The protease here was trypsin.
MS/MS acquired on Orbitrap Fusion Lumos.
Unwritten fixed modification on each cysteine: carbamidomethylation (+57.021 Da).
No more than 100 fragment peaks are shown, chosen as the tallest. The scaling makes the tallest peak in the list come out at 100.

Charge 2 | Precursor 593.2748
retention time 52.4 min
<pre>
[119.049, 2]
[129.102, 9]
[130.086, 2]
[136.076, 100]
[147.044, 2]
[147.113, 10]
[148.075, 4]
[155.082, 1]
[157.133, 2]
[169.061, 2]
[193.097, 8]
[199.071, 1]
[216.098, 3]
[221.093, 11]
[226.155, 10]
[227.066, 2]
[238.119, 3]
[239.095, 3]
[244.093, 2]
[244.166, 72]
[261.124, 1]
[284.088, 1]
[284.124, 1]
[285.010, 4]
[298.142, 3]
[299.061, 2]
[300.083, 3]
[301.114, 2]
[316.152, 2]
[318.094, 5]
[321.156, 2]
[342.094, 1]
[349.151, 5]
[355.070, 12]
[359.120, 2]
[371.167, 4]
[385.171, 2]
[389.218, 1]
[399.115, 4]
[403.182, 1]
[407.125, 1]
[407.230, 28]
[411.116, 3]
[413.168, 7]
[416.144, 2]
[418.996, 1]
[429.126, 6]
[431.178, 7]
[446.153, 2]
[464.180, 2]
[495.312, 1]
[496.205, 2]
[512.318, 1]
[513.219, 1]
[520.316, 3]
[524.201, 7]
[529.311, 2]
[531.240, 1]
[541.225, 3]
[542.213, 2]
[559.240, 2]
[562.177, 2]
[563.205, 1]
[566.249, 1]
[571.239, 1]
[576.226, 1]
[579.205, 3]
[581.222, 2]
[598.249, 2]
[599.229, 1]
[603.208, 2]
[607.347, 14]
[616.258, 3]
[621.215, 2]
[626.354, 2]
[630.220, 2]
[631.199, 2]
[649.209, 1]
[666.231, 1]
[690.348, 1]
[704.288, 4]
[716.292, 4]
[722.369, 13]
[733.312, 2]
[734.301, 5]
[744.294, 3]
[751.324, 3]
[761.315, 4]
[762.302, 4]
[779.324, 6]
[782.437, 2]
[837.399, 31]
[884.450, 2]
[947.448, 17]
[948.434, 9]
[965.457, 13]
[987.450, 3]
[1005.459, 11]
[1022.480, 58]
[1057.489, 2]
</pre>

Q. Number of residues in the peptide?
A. It contains 10 residues.

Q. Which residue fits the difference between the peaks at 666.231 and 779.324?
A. Gap: 113.093 | Match: leucine or isoleucine (L/I) | Residue mass: 113.084

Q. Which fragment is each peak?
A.
y1 147.11
y2 244.17
y3 407.23
y4 520.32
y5 607.35
y6 722.37
y7 837.40
y8 965.46
y9 1022.48
b2 221.09
b3 349.15
b4 464.18
b5 579.21
b6 666.23
b7 779.32
y1-H2O 129.10
y1-NH3 130.09
y2-H2O 226.16
y3-H2O 389.22
y8-H2O 947.45
y8-NH3 948.43
y9-NH3 1005.46
b5-NH3 562.18
b6-NH3 649.21
b7-H2O 761.32
b7-NH3 762.30
a2 193.10
a3 321.16
a7 751.32
int. QD-CO 216.10
int. QD 244.09
int. YP 261.12
int. DSL-H2O 298.14
int. DDS-H2O 300.08
int. GQD 301.11
int. DSL 316.15
int. DDS 318.09
int. QDD 359.12
int. GQDD 416.14
int. DDSL 431.18
int. QDDS 446.15
imm(Y) 136.08

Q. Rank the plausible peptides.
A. YGQDDSLYPK [confident, 99%]

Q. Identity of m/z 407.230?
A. The signal at m/z 407.230 corresponds to y3, namely the last 3 residues (YPK), charge 1+.

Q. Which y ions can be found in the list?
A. y1, y2, y3, y4, y5, y6, y7, y8 and y9.